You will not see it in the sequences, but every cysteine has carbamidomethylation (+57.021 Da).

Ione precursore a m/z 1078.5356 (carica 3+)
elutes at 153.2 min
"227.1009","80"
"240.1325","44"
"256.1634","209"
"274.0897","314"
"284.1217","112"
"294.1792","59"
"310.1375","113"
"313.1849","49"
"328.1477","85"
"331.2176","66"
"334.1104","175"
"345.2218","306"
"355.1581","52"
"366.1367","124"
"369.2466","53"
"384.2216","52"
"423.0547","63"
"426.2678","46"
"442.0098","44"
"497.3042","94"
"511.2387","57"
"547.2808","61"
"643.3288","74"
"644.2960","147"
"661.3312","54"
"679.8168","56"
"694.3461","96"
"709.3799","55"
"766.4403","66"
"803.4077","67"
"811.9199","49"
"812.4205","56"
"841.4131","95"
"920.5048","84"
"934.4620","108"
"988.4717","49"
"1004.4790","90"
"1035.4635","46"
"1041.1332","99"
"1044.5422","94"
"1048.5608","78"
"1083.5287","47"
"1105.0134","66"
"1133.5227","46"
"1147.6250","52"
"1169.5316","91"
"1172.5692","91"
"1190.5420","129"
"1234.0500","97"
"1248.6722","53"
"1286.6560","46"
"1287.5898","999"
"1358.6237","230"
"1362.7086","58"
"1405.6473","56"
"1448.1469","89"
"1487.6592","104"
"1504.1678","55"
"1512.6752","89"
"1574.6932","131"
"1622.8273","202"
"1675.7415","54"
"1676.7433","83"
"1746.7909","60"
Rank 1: ALALGASTVMMGSLLAATSEAPGEYFFSDGIR
Est. probability: 0.99
PTMs: none
Formula: C143H225N35O46S2
Theoretical neutral mass: 3232.5784 Da
Precursor error: +2.0 ppm
Bonds covered: 17 of 31
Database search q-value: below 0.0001
Protein match: Inosine-5'-monophosphate dehydrogenase (IMPDH2, A0A671YWZ2)
Protein positions: 417-448
Residues the ladder does not order: A1-A3, S7-A16, S28-D29, G30-R32
Ions assigned:
- y11, 1287.5898
- y3, 345.2218
- y12, 1358.6237
- b3, 256.1634
- y11 2+, 644.2960
- y14, 1574.6932
- y10, 1190.5420
- internal-PGE, 284.1217
- y13, 1487.6592
- y6, 694.3461
- y7, 841.4131
- b6, 497.3042
- b13-H2O, 1172.5692
- y8, 1004.4790
- y15 M+1, 1676.7433
- b9-H2O, 766.4403
- y5, 547.2808
- y16, 1746.7909
- y12 2+, 679.8168
- y15, 1675.7415
- b4, 369.2466
- internal-EAPG, 355.1581
- internal-ALGA, 313.1849
- b5, 426.2678
- y9, 1133.5227

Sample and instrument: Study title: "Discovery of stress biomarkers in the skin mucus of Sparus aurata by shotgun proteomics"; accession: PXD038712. The material is from Sparus aurata. Experimental condition: material: skin mucus; treatment: hypoxia. Enzymatic digestion was performed using trypsin. Instrument of acquisition: Q Exactive.